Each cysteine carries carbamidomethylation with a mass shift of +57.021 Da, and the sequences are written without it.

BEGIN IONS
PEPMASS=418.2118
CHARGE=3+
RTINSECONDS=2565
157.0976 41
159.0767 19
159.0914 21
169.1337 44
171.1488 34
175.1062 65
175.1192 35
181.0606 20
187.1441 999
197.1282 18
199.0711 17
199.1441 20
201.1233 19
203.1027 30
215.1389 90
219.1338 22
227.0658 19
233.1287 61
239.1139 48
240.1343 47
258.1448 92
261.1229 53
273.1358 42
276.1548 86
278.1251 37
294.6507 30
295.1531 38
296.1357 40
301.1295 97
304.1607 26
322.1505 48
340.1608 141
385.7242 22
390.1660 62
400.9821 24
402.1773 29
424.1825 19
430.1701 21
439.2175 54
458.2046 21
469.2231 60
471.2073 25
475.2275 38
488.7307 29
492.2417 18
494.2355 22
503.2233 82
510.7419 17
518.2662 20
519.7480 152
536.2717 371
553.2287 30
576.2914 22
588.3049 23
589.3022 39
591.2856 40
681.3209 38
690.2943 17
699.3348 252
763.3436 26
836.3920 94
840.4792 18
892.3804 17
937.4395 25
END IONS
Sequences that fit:
#1 TITTHYPYEK (0.99)
Calculated monoisotopic mass: 1251.6136 Da
Error: +0.0 ppm
Matched intensity: 77%
Bond coverage: 8 of 9
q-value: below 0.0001
Protein: NADH-quinone oxidoreductase subunit I 2 (nuoI2, O67386)
Position in protein: 36-45
Species: Aquifex aeolicus
Residues the ladder does not order: E9-K10
Identified fragments: 187.14 a2; 536.27 y4; 699.33 y5; 519.75 y8++; 340.16 internal-TTH; 301.13 internal-HY; 836.39 y6; 258.14 y2-H2O; 215.14 b2; 276.15 y2; 503.22 internal-TTHY; 175.11 internal-TT-CO; 390.17 internal-PYE; 233.13 internal-YP-CO; 469.22 y7++; 439.22 y3; 261.12 internal-YP; 322.15 internal-TTH-H2O; 239.11 internal-TH; 273.14 internal-HY-CO; 681.32 y5-H2O; 553.23 internal-YPYE; 203.10 internal-TT; 402.18 internal-THY; 937.44 y7; 576.29 y9++; 197.13 b2-H2O; 510.74 y8-H2O++

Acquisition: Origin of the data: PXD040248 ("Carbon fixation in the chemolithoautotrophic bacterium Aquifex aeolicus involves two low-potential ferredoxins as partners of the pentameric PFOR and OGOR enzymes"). Derived from Aquifex aeolicus. The sample: strain: VF5; material: cells; medium: SME mineral medium with thiosulfate under H2/CO2; time: late exponential phase; extract: total protein extract (5% SDS), S-Trap digestion. Proteins were proteolysed with trypsin. Note that the data were acquired on Q Exactive with HCD fragmentation.